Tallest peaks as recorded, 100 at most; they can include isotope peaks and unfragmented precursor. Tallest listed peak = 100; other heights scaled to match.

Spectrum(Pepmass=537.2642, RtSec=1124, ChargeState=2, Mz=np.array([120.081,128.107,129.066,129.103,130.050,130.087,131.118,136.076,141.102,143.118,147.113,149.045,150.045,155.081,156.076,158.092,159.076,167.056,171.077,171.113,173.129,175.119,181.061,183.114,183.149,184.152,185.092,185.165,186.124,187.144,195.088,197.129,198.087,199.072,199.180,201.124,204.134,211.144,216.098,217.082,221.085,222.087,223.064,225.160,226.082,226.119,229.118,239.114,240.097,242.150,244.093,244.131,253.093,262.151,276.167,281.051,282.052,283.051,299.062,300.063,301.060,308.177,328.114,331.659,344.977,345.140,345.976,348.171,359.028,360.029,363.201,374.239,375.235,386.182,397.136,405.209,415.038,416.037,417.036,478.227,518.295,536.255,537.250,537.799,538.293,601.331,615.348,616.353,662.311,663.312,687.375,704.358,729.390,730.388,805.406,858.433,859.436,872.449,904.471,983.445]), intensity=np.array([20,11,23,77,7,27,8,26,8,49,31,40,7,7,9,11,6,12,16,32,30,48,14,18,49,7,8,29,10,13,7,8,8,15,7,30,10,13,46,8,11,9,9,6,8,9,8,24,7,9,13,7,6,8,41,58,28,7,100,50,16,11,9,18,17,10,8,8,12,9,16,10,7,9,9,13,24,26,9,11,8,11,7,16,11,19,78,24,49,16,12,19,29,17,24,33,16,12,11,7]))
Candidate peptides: {"TNENPLETR": "high"}
Molecular formula: C43H72N14O18
Calculated monoisotopic mass: 1072.5149 Da
Precursor error: -1.0 ppm
Matched intensity: 23%
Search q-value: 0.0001
From protein: Sodium/potassium-transporting ATPase subunit alpha-1 (Atp1a1, Q8VDN2)
Residues: 232-240
Precursor neutral mass: 1072.514 Da
Cleavage: one end was not made by the enzyme
Order not shown by the fragments: T1-N2
Peak assignments: {"615.35": "y5+", "175.12": "y1+", "216.10": "b2+", "276.17": "y2+", "858.43": "y7+", "729.39": "y6+", "616.35": "y5+ M+1", "730.39": "y6+ M+1", "859.44": "y7+ M+1", "199.07": "b2-NH3+", "405.21": "y3+", "158.09": "y1-NH3+", "478.23": "y8-NH3++", "308.18": "y5++", "345.14": "b3+", "328.11": "b3-NH3+", "198.09": "b2-H2O+", "518.30": "y4+"}

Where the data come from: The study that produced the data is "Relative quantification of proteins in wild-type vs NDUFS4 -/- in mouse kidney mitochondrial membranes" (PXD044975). Sample from Mus musculus. Sample conditions: material: kidney mitochondrial membranes; genotype: Ndufs4 knockout (-/-); health: Leigh syndrome model; time: age 4-5 weeks. The peptides result from digestion with trypsin. Fragmentation was carried out by HCD, with Q Exactive HF as the instrument.